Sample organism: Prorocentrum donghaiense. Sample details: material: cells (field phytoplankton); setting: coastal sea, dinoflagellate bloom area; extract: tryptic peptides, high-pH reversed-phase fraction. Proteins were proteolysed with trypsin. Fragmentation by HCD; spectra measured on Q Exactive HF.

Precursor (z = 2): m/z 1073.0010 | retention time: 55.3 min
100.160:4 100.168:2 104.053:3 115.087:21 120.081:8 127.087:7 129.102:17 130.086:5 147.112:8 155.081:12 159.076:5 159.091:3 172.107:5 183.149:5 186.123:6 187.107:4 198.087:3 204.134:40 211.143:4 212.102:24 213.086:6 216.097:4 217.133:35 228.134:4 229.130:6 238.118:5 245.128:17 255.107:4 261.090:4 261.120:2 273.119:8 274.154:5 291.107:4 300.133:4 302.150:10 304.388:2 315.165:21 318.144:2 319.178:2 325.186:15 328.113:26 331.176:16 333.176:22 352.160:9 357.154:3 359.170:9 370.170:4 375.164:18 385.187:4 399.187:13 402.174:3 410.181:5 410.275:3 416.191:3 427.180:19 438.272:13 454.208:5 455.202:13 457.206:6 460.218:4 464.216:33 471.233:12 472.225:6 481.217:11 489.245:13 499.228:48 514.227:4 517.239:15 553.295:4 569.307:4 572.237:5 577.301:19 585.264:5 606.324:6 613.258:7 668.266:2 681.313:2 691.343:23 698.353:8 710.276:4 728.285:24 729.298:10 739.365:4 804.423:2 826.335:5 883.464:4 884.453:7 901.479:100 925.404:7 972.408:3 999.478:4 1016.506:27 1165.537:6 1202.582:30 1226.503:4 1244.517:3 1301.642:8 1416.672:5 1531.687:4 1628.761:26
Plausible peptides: {"GTGGPFPDDVWDPLNLMEGK": "confident, 99%"}
PTMs: none
Formula: C96H141N23O31S
Calculated mass: 2143.9885 Da
Matched intensity: 77%
Bond coverage: 17 of 19
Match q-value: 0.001
Precursor neutral mass: 2143.987 Da
Order taken from the database: G1-T2, P7-D8
Assigned peaks: y8 (901.479), b6-H2O (499.228), y2 (204.134), internal PF-CO (217.133), y4 (464.216), y10 (1202.582), y9 (1016.506), y14 (1628.761), internal PDD (328.113), internal PDDVWD (728.285), internal GGP (212.102), y6 (691.343), y3 (333.176), y3-H2O (315.165), y5 (577.301), internal PDDV (427.180), internal PF (245.128), y1-H2O (129.102), internal PLN (325.186), b6 (517.239), internal PLNL (438.272), a6 (489.245), internal GP (155.081), internal GPF (302.150), internal GGPF (359.170), b5-H2O (352.160), y1 (147.112), internal PLNLME (698.353), imm F (120.081), y11 (1301.642), b4 (273.119), b10-H2O (925.404), internal PDDVW (613.258), internal GP-CO (127.087), y8-NH3 (884.453), y2-H2O (186.123), internal PD (213.086), internal PFPD (457.206), internal PL-CO (183.149), y12 (1416.672), b9-H2O (826.335), y1-NH3 (130.086), internal PFPDD (572.237), b2 (159.076), internal LN (228.134), b4-H2O (255.107), internal PLNLM (569.307), y2-NH3 (187.107), b3 (216.097), b5 (370.170), internal PL (211.143), y9-NH3 (999.478), y8-H2O (883.464), b12-H2O (1226.503), internal ME (261.090), b12 (1244.517), b3-H2O (198.087), imm M (104.053), imm W (159.091), y7 (804.423)